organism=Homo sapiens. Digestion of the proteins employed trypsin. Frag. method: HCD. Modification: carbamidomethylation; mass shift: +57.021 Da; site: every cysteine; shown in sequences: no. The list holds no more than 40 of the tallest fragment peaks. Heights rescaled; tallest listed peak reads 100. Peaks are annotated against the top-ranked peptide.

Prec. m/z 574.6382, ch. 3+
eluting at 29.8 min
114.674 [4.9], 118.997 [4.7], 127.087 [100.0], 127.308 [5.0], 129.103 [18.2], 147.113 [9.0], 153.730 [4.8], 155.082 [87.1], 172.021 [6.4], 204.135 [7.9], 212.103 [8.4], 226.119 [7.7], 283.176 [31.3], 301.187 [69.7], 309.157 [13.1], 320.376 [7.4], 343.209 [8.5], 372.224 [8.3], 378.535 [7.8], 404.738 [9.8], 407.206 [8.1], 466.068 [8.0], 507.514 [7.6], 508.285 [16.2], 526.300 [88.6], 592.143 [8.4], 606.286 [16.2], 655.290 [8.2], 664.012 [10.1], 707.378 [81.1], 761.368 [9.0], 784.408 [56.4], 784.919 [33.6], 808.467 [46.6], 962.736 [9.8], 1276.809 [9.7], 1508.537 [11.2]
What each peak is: y1 +K at 147.113, y2 +G at 204.135, y3 +P at 301.187, y4 +A at 372.224, y6 +PG at 526.300, y9 +PGK at 808.467, y9++ at 404.738, y16++ at 707.378, y18++ +PG at 784.408, b2 +GP at 155.082, b4 +PG at 309.157, y1-H2O at 129.103, y3-H2O at 283.176, a2 at 127.087, int. GPA at 226.119, int. PGKPGA at 508.285
Putative peptide: GPPGPPGPAGEPGKPGAPGK
P(correct): 90%
Modified residues: none
Elemental formula: C77H120N22O23
Intensity explained: 77%
Species: Homo sapiens
Stretches of unproven order: G1-P2, P3-G4, P5-E11, P12-K14, P15-G16